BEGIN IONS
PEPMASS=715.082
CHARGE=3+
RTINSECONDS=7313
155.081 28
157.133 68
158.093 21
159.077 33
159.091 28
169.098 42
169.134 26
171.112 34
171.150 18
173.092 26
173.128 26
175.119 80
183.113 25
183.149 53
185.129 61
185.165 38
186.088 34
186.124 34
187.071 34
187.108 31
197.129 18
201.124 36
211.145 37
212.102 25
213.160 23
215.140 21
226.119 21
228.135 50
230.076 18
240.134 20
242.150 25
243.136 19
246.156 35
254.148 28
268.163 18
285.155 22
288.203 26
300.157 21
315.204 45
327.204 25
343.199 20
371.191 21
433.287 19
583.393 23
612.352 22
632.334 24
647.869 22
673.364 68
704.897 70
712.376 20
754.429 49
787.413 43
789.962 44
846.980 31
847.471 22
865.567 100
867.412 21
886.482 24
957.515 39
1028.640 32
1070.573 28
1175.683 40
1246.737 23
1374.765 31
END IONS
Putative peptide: LAEGIATIGAAFYPK(cam)PVIVR (tentative, 40%)
Precursor neutral mass: 2142.224 Da
Peak identities:
y7: 865.567
y1: 175.119
a2: 157.133
b2: 185.129
y9: 1175.683
y8: 1028.640
y12: 1374.765
internal GIA: 242.150
y10: 1246.737
y5: 583.393
y1-NH3: 158.093
internal EGI: 300.157
b4: 371.191
a4: 343.199
y7(2+): 433.287

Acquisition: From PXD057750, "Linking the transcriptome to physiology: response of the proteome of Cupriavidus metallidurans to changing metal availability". Sample from Cupriavidus metallidurans CH34. Digestion protease: trypsin. Instrument: Orbitrap Exploris 480; fragmentation: HCD.